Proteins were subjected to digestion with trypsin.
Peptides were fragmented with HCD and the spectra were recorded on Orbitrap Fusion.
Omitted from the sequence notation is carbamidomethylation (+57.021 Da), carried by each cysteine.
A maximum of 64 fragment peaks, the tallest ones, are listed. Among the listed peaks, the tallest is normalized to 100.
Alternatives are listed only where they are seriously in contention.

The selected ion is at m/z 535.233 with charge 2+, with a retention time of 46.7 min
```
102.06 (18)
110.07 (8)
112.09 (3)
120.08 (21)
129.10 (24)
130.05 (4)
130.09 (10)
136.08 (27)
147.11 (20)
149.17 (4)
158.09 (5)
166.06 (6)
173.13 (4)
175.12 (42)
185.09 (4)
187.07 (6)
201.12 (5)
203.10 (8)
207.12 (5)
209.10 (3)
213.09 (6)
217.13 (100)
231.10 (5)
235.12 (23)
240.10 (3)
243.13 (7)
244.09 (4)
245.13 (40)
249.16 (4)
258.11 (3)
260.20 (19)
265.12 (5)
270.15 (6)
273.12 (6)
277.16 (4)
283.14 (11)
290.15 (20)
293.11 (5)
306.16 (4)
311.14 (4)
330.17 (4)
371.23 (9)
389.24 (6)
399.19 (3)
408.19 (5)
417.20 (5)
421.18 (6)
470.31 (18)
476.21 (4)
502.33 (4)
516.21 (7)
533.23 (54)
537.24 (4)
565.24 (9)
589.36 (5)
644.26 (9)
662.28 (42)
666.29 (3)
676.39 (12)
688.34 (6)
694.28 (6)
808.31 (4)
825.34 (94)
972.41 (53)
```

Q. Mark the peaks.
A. 175.12 y1+ +R | 290.15 y2+ +D | 476.21 y4+ +GE | 533.23 y5+ +G | 662.28 y6+ +E | 825.34 y7+ +Y | 972.41 y8+ +F | 245.13 b2+ +PF | 408.19 b3+ +Y | 537.24 b4+ +E | 158.09 y1-NH3+ | 273.12 y2-NH3+ | 516.21 y5-NH3+ | 644.26 y6-H2O+ | 808.31 y7-NH3+ | 217.13 a2+ | 187.07 int. EG | 244.09 int. EGG | 265.12 int. YE-CO | 283.14 int. FY-CO | 293.11 int. YE | 311.14 int. FY | 102.06 imm(E) | 112.09 imm(R-NH3) | 120.08 imm(F) | 136.08 imm(Y)

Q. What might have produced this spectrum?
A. PFYEGGEDR 99%

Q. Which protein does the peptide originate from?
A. UPF0735 ACT domain-containing protein FN1487 (FN1487, Q8RDM5), residues 65 to 73.